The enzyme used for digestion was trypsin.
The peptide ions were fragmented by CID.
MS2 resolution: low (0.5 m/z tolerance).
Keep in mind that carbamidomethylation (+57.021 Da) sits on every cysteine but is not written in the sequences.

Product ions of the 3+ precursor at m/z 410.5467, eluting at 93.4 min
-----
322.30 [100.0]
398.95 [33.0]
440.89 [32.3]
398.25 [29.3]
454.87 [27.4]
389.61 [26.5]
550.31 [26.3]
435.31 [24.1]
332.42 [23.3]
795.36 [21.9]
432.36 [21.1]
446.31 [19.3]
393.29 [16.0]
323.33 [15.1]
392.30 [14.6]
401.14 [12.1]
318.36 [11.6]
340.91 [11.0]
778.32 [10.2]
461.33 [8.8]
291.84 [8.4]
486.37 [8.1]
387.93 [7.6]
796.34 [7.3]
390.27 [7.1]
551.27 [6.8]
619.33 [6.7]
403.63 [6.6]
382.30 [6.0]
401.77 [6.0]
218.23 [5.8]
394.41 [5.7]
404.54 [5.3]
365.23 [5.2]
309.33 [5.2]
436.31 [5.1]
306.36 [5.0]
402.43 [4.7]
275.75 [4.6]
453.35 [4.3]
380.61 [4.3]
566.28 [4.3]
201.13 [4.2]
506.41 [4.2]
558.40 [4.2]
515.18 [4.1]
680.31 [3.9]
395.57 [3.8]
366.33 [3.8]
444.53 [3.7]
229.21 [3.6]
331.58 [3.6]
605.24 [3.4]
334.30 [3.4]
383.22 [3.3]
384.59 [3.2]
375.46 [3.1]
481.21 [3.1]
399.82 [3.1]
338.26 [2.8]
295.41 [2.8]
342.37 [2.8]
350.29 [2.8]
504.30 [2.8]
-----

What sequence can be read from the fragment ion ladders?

With m/z 410.5467 and charge 3+, the precursor has a neutral mass of 1228.618 Da.

Beginning at water plus a proton (19.018), read the y ions from the C-terminus:
y2 322.30: +303.28 = a gap that fits F + R, or M(+15.99) + R (order open)
y3 435.31: +113.01 = L/I
y4 550.31: +115.00 = D
How far from the last y ion to MH+? 679.32 = a stretch of undetermined residues

The b ions, taken from the N-terminus, build up from a proton (1.007):
b2 201.13: +200.12 = a gap that fits A + E, or L/I + S, or T + V (order open)
b3 338.26: +137.13 = H
b4 453.35: +115.09 = D
b5 566.28: +112.93 = L/I
b6 680.31: +114.03 = N
b7 795.36: +115.05 = D
Delta mass, final b ion to full peptide (MH+ minus water): 416.25 = a stretch of undetermined residues

These steps get as far as <gap 200.12>HDLNDL<gap 303.28>, leaving the gaps open. Mass does not tell L from I, so L stands for either.

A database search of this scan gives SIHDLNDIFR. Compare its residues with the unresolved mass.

200.12 Da is SI, whose residues add up to 200.116.
303.28 Da is FR, whose residues add up to 303.170.
Total: 1228.620 Da calculated, 1228.618 Da from the precursor.

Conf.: 99%
Ion assignments:
ion	m/z
b2	201.13
y2	322.30
b3	338.26
b6++	340.91
b7++	398.25
y3	435.31
y3 isotope	436.31
b4	453.35
b8++	454.87
y4	550.31
y4 isotope	551.27
b5	566.28
b6	680.31
b7	795.36
b7 isotope	796.34